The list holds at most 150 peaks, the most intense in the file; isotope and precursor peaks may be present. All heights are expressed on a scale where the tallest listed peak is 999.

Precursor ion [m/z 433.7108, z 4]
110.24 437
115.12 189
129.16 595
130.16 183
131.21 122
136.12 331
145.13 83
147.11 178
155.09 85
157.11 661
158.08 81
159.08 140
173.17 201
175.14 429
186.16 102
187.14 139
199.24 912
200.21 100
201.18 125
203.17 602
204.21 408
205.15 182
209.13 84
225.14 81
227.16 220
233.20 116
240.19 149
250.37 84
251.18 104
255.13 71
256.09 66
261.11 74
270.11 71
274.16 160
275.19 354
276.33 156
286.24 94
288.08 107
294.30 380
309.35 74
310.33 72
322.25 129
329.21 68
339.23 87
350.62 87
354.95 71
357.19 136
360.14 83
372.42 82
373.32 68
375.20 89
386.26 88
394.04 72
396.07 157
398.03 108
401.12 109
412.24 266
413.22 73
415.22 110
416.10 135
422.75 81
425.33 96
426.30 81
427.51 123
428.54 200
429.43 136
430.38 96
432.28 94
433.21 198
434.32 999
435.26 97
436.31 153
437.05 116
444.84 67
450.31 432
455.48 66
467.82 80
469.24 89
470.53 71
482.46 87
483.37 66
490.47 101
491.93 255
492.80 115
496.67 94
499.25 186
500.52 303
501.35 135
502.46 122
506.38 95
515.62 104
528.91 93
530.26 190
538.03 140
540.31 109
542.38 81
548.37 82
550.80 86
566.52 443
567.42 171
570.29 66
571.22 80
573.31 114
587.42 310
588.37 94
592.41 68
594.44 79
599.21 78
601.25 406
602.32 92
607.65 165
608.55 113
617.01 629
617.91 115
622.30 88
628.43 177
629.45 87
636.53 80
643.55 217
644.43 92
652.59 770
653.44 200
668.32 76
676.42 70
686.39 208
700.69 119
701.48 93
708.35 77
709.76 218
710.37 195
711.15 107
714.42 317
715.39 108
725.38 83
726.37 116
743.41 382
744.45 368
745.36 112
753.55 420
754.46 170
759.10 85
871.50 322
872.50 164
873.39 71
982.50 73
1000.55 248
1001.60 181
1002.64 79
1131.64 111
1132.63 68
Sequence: LLSDATMEKDESHAGK (confident)
Mods: none
Calculated mass: 1730.8145 Da
Bond coverage: 13 of 15
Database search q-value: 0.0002
Source protein: Protein FAM50B (FAM50B, Q9Y247)
Location: 276-291
Observed mass: 1730.814 Da
Marked peaks:
ion	m/z
H immonium	110.24
y1-18	129.16
y1	147.11
y2-18	186.16
y2-17	187.14
a2	199.24
y2	204.21
b2	227.16
y3	275.19
a3	286.24
y4	412.24
y4 iso1	413.22
y8^2	436.31
y5	499.25
y9^2 or b5	500.52
y10^2	566.52
b6	601.25
b6 iso1	602.32
y11^2	617.01
y6	628.43
y6 iso1	629.45
y12^2	652.59
b7-18	714.42
b7-18 iso1	715.39
y7-18	725.38
y7-17	726.37
y7	743.41
y14^2	753.55
y8	871.50
y8 iso1	872.50
y9-18	982.50
y9	1000.55
y9 iso1	1001.60
y10	1131.64
y10 iso1	1132.63

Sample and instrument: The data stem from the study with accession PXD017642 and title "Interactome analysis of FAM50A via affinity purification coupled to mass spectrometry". Origin (species): Homo sapiens. Sample conditions: strain: HEK-293T/17; material: cells, whole-cell extract; extract: streptavidin affinity purification, on-bead tryptic digest. The sample was digested using trypsin. The spectra come from Orbitrap Fusion, and fragmentation was by HCD. Low-resolution MS/MS; allow 0.5 m/z on fragment masses.